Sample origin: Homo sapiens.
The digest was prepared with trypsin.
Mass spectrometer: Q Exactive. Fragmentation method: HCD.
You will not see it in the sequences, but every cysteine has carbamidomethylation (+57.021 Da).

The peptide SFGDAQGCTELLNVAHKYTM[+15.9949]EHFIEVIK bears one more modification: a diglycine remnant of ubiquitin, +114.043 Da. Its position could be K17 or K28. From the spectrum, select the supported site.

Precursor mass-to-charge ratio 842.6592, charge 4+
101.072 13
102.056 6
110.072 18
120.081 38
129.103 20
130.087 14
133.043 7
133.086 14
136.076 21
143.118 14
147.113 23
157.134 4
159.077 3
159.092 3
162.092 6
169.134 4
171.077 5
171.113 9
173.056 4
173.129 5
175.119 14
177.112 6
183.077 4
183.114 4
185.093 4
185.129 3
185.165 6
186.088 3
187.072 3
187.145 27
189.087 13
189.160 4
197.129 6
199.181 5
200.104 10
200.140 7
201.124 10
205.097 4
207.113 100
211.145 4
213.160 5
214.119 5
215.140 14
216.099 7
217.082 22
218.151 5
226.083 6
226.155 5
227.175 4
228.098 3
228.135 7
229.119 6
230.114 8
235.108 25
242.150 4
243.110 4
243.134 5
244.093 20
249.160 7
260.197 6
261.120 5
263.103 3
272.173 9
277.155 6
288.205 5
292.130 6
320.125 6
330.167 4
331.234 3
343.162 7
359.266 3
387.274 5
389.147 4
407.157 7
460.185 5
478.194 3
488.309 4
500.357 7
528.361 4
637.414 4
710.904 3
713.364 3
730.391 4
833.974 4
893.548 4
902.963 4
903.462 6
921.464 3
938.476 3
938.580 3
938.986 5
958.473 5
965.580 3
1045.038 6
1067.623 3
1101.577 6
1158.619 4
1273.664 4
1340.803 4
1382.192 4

The modification sits at K17, so the peptide is SFGDAQGCTELLNVAHK[+114.0429]YTM[+15.9949]EHFIEVIK. K17 fits y1 at 147.113, y2 at 260.197 and y4 at 488.309; the alternative, K28, fails to.

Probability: 99%
Peak annotations:
imm(Q)	101.072
imm(E)	102.056
imm(H)	110.072
imm(F)	120.081
y1-H2O	129.103
y1-NH3	130.087
imm(C(cam))	133.043
imm(Y)	136.076
y1	147.113
a2	207.113
b2	235.108
int GDA	244.093
y2	260.197
b3	292.130
int FGD	320.125
y3	359.266
b4-H2O	389.147
b4	407.157
b5-H2O	460.185
b5	478.194
y4	488.309
y11++	713.364
y13++	902.963
y13++ isotope	903.462
y22+++	921.464
y14++	938.476
y16++	1045.038
y17++	1101.577